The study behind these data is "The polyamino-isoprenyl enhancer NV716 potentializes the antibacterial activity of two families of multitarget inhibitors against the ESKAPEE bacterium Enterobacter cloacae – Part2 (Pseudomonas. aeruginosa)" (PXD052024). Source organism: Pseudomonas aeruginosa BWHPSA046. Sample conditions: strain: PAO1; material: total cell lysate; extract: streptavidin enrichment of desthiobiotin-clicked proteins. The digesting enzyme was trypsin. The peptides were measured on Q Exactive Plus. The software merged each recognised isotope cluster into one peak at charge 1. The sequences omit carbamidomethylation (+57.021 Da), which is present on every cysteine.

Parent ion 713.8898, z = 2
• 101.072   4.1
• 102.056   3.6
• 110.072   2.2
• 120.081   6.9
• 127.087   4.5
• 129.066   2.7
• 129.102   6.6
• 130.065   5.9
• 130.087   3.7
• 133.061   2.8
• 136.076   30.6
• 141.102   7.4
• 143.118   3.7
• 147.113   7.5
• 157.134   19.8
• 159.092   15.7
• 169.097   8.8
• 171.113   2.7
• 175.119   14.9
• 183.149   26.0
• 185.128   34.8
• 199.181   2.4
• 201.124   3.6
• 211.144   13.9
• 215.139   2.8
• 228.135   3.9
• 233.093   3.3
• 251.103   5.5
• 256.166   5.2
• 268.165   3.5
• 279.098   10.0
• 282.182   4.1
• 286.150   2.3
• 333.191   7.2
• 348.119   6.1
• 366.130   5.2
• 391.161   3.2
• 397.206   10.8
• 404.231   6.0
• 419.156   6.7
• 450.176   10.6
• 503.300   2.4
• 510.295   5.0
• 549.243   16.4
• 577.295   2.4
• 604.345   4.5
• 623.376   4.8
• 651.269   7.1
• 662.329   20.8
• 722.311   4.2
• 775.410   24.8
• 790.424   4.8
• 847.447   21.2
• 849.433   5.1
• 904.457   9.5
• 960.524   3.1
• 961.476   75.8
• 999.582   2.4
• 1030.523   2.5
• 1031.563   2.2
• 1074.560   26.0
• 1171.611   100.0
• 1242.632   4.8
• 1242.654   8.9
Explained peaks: {"y1": 175.119, "y3": 450.176, "y4": 549.243, "y5": 662.329, "y6": 775.410, "y7": 904.457, "y8": 961.476, "y9": 1074.560, "y10": 1171.611, "y11": 1242.654, "b2": 185.128, "b3": 256.166, "a2": 157.134, "internal AP-CO": 141.102, "internal LG-CO": 143.118, "internal AP": 169.097, "internal LG": 171.113, "internal PL-CO": 183.149, "internal PL": 211.144, "internal PLG": 268.165, "internal LAP": 282.182, "internal PLGE": 397.206, "internal PLGEL": 510.295, "internal PLGELL": 623.376, "imm E": 102.056}
Proposed peptide: ALAPLGELLVCDR, 99%
PTMs: only the fixed ones
Formula: C62H107N17O19S
Intensity explained: 67%
Cleavages seen: 10 of 12
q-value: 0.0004
Order not fixed by the main ion series: A1-L2, C11-D12